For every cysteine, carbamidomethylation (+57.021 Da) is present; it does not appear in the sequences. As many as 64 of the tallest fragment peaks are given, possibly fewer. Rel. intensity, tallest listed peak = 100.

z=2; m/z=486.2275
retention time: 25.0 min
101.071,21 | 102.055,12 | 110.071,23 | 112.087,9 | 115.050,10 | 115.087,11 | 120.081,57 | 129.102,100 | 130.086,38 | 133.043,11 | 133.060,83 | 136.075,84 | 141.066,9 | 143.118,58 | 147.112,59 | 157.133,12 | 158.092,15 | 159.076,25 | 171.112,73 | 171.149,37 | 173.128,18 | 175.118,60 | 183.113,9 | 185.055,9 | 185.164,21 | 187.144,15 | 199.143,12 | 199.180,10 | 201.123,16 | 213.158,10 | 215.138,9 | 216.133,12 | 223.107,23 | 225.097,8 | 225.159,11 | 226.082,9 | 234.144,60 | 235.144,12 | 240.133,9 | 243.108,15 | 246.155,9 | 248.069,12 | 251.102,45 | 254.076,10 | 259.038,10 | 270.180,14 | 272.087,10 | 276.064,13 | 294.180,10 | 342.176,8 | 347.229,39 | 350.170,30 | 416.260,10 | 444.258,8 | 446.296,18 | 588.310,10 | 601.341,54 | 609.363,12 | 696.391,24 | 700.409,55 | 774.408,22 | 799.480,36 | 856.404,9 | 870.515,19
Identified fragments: 147.112 is y1 +K | 234.144 is y2 +S | 347.229 is y3 +L | 446.296 is y4 +V | 609.363 is y5 +Y | 696.391 is y6 +S | 276.064 is b2 +DC | 129.102 is y1-18 | 130.086 is y1-17 | 216.133 is y2-18 | 215.138 is y4-17^2 | 248.069 is a2 | 350.170 is internal SYV | 133.043 is Imm-C(cam) | 136.075 is Imm-Y
Likeliest peptide: DCSYVLSK, 0.99
Formula: C41H66N10O15S
Calculated monoisotopic mass: 970.4430 Da
Protein: Mucin-5B (MUC5B, Q9HC84)
Protein positions: 446-453
Order not fixed by the main ion series: D1-C2

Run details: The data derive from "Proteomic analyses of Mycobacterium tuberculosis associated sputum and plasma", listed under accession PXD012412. Species in the dataset: Mycobacterium tuberculosis and Homo sapiens. Recorded for this sample: extract: FASP tryptic digest. For digestion, trypsin was used. The instrument in this experiment was Q Exactive; ions were fragmented by HCD.